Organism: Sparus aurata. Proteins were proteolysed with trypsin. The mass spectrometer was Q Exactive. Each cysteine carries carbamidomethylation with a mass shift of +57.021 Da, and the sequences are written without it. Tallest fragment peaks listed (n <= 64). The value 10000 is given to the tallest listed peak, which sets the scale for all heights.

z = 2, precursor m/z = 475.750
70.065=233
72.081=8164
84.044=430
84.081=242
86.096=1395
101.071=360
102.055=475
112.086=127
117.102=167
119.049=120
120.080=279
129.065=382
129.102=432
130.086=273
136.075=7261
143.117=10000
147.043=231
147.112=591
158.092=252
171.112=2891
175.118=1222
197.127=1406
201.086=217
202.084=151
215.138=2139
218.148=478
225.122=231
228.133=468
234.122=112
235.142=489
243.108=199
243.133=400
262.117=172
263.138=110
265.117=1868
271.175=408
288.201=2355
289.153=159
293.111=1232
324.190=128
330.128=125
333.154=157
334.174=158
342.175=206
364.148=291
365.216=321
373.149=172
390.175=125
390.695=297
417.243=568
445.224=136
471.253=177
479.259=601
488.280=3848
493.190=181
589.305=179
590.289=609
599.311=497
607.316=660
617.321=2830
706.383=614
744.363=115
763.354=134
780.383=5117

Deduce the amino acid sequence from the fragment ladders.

The precursor appears at m/z 475.750 with charge 2+; its neutral mass is 949.485 Da.

y series (read from the C-terminus; start 19.018, water plus a proton):
y1 175.118: +156.100 = R
y2 288.201: +113.083 = L/I
y3 417.243: +129.042 = E
y4 488.280: +71.037 = A
y5 617.321: +129.041 = E
y6 780.383: +163.062 = Y
Last y ion to MH+: 170.11 = maybe A + V, or G + L/I; order not shown

The b-ion series, read from the N-terminus, with a start of 1.007 (one proton):
b2 171.112: +170.105 = maybe A + V, or G + L/I; order not shown
b3 334.174: +163.062 = Y

Partial sequence: (170.105 Da)YEAELR. L = Leu or Ile.

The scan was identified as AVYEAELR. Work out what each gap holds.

170.105 Da is AV, whose residues add up to 170.106.
Calculated mass 949.487 Da; observed 949.485 Da.

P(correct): 99%
Fragment ions:
m/z 72.081: imm(V)
m/z 84.044: imm(E-18)
m/z 86.096: imm(L/I)
m/z 102.055: imm(E)
m/z 112.086: imm(R-17)
m/z 136.075: imm(Y)
m/z 143.117: a(2)
m/z 158.092: y(1)-17
m/z 171.112: b(2)
m/z 175.118: y(1)
m/z 201.086: internal EA
m/z 215.138: internal EL-28
m/z 225.122: internal EL-18
m/z 235.142: internal VY-28
m/z 243.133: internal EL
m/z 263.138: internal VY
m/z 265.117: internal YE-28
m/z 271.175: y(2)-17
m/z 288.201: y(2)
m/z 293.111: internal YE
m/z 330.128: internal EAE
m/z 334.174: b(3)
m/z 364.148: internal YEA
m/z 390.695: y(6)^2
m/z 417.243: y(3)
m/z 471.253: y(4)-17
m/z 488.280: y(4)
m/z 493.190: internal YEAE
m/z 599.311: y(5)-18
m/z 617.321: y(5)
m/z 763.354: y(6)-17
m/z 780.383: y(6)